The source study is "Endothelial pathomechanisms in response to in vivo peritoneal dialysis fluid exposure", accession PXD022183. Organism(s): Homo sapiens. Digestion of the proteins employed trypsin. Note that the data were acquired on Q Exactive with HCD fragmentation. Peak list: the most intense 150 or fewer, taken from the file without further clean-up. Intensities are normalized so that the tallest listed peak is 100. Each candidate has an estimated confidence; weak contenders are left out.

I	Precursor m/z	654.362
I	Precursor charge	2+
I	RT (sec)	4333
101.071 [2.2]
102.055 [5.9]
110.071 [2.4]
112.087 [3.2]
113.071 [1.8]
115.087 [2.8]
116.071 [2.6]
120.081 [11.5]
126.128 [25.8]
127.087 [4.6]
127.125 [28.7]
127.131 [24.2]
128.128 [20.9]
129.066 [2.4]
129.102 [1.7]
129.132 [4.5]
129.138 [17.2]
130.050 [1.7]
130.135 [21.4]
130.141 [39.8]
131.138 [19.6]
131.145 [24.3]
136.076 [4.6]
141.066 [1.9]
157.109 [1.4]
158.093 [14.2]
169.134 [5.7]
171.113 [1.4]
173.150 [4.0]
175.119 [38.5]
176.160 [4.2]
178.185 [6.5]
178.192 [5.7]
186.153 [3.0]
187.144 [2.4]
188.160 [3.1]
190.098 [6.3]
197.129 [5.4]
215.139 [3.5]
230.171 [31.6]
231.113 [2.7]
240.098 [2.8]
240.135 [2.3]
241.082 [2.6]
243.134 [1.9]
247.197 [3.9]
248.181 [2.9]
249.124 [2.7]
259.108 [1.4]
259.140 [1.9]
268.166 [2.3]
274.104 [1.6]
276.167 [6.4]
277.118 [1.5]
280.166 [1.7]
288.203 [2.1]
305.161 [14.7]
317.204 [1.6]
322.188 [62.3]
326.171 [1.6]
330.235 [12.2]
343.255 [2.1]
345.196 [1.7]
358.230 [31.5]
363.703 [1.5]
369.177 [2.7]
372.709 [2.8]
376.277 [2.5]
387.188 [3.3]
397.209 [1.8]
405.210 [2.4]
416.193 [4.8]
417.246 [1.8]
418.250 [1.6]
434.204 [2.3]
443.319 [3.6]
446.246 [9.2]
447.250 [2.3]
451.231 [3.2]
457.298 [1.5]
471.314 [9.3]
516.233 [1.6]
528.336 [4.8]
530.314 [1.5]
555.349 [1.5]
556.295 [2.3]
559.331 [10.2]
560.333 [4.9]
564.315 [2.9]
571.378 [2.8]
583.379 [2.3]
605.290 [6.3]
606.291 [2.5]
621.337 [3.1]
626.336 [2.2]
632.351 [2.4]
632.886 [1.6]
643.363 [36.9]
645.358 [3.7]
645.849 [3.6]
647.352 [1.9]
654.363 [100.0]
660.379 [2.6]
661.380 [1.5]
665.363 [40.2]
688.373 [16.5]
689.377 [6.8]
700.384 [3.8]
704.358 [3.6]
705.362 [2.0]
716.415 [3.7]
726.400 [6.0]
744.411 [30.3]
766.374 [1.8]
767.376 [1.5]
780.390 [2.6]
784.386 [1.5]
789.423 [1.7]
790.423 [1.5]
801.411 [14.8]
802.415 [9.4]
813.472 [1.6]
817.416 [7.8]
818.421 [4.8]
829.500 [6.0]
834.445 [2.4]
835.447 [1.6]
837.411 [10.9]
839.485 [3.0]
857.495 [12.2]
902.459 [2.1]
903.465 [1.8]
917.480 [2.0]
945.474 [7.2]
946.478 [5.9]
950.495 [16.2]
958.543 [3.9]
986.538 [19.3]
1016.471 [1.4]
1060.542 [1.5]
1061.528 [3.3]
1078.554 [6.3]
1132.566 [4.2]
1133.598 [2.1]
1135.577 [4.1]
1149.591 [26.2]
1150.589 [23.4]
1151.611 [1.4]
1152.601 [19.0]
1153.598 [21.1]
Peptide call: [+229.1629]-QIGDTIEFR
P(correct): 99%
Mods: a TMT 6/10/11-plex tag on the N-terminus
Theoretical neutral mass: 1306.7084 Da
Intensity explained: 67%
Cleavages seen: 8 of 8
Source protein: NADH-cytochrome b5 reductase 3 (CYB5R3, P00387)
Protein positions: 135-143
Protein's organism: Homo sapiens
Observed mass: 1306.709 Da
Cleavage: one end was not made by the enzyme
Explained peaks: 101.071 (Q immonium); 102.055 (E immonium); 112.087 (R-NH3 immonium); 120.081 (F immonium); 126.128 (reporter ion); 127.125 (reporter ion); 127.131 (reporter ion); 128.128 (reporter ion); 129.132 (reporter ion); 129.138 (reporter ion); 130.135 (reporter ion); 130.141 (reporter ion); 131.138 (reporter ion); 131.145 (reporter ion); 157.109 (y1-H2O); 158.093 (y1-NH3); 171.113 (int. IG); 175.119 (y1); 187.144 (int. TI-CO); 197.129 (int. TI-H2O); 215.139 (int. TI); 230.171 (whole tag); 243.134 (int. IE); 249.124 (int. EF-CO); 259.108 (int. EF-H2O); 274.104 (int. GDT); 277.118 (int. EF); 305.161 (y2-NH3); 322.188 (y2); 330.235 (a1); 358.230 (b1); 387.188 (int. IGDT); 434.204 (y3-NH3); 443.319 (a2); 451.231 (y3); 471.314 (b2); 528.336 (b3); 564.315 (y4); 626.336 (b4-NH3); 643.363 (b4); 645.358 (precursor-H2O++); 645.849 (precursor-NH3++); 647.352 (y5-H2O); 654.363 (precursor++); 665.363 (y5); 716.415 (a5); 726.400 (b5-H2O); 744.411 (b5); 780.390 (y6); 829.500 (a6); 837.411 (y7); 839.485 (b6-H2O); 857.495 (b6); 950.495 (y8); 958.543 (a7); 986.538 (b7); 1133.598 (b8)